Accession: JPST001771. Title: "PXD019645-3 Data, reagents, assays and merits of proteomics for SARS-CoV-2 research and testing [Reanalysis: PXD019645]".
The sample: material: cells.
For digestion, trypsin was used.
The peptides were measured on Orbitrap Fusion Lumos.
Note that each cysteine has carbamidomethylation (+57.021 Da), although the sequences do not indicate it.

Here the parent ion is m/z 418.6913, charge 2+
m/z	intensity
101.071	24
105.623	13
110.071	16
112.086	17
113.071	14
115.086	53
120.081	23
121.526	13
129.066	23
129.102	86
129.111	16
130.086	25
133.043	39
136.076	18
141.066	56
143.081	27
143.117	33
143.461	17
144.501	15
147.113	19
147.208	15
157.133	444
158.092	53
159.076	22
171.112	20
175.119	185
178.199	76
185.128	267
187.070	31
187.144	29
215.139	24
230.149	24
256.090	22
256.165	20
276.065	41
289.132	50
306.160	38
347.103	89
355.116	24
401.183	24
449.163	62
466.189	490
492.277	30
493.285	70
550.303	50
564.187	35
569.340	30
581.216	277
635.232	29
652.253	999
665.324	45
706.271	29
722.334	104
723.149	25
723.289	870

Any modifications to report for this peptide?
No, nothing to report.

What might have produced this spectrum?
* LAADCMR (prob. 99%)

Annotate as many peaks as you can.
{"immonium R-17": 112.086, "int(AA-28)": 115.086, "immonium C(cam)": 133.043, "int(AA)": 143.081, "a2": 157.133, "y1-17": 158.092, "int(AD-28)": 159.076, "y1": 175.119, "b2": 185.128, "int(AD)": 187.070, "b3": 256.165, "int(DC)": 276.065, "y2-17": 289.132, "y2": 306.160, "int(ADC)": 347.103, "y3-17": 449.163, "y3": 466.189, "y4-17": 564.187, "y4": 581.216, "y5-17": 635.232, "y5": 652.253, "y6": 723.289}

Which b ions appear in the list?
b2 and b3.

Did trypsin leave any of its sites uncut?
Zero missed sites.

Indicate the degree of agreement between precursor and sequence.
The mass error is 0.0 ppm, as the calculated m/z is 418.6913.

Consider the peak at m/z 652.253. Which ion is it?
The ion y5 gives the peak at m/z 652.253; it corresponds to the last 5 residues (ADCMR), charge 1+.